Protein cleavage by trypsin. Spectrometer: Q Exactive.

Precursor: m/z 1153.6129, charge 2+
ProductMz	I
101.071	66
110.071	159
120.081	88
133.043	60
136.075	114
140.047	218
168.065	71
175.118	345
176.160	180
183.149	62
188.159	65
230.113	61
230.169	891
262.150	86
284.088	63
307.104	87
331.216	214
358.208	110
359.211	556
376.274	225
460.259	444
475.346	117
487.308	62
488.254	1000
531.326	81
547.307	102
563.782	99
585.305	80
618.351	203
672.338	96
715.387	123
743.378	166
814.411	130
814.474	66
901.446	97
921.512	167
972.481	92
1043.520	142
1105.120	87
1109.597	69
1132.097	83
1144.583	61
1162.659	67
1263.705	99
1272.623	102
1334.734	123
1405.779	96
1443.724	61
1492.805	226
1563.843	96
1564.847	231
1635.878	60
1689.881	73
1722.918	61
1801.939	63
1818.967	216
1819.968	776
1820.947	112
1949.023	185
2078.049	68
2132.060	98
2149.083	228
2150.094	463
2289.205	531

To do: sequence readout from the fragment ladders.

Precursor: m/z 1153.6129; charge: 2+; neutral mass: 2305.211 Da.

Series: y; read from: C-terminus; start: water plus a proton (19.018):
y1 175.118: +156.100 = R
y2 262.150: +87.032 = S
y? 531.326: +269.176 = a gap, perhaps L/I + R
y? 618.351: +87.025 = S
y? 921.512: +303.161 = a gap, perhaps F + R
y? 1162.659: +241.147 = a gap, perhaps L/I + Q
y? 1263.705: +101.046 = T
y? 1334.734: +71.029 = A
y? 1405.779: +71.045 = A
y? 1492.805: +87.026 = S
y? 1563.843: +71.038 = A
y? 1818.967: +255.124 = a gap (residues unknown)
Last y -> MH+ (whole peptide): 487.25 = perhaps E + E, after taking off the terminal +229.16

b series, read from the N-terminus, beginning at a proton (1.007):
b1 359.211: +358.204 = E with the terminal +229.16
b2 488.254: +129.043 = E
b3 585.305: +97.051 = P
b4 672.338: +87.033 = S
b5 743.378: +71.040 = A
b6 814.411: +71.033 = A
b7 901.446: +87.035 = S
b8 972.481: +71.035 = A
b9 1043.520: +71.039 = A
b11 1272.623: +229.103 = a gap, perhaps Q + T

Given the precursor mass, the b ion at 1272.623 and the y ion at 1162.659 break bonds that are 128.06 apart: Q
Given the precursor mass, the b ion at 1272.623 and the y ion at 921.512 break bonds that are 113.09 apart: L/I

Combined: [TMT6plex]-EEPSAASAATQL<303.161>S<269.176>SR. These steps give only the mass of each gap. Mass does not tell L from I, so L stands for either.

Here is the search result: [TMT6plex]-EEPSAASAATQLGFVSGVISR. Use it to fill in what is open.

Gap 303.161 -> GFV (303.158)
Gap 269.176 -> GVI (269.174)
The peptide's calculated mass is 2305.212 Da.

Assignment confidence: 0.99
What each peak is:
imm Q: 101.071
imm F: 120.081
y1: 175.118
internal TQ: 230.113
cleaved tag: 230.169
y2: 262.150
a1: 331.216
y3-NH3: 358.208
b1: 359.211
a2: 460.259
b2: 488.254
y5: 531.326
b3: 585.305
y6: 618.351
b4: 672.338
b5: 743.378
b6: 814.411
b7: 901.446
y9: 921.512
b8: 972.481
b9: 1043.520
y11: 1162.659
y12: 1263.705
b11: 1272.623
y13: 1334.734
y14: 1405.779
y15: 1492.805
y16: 1563.843
y19-NH3: 1801.939
y19: 1818.967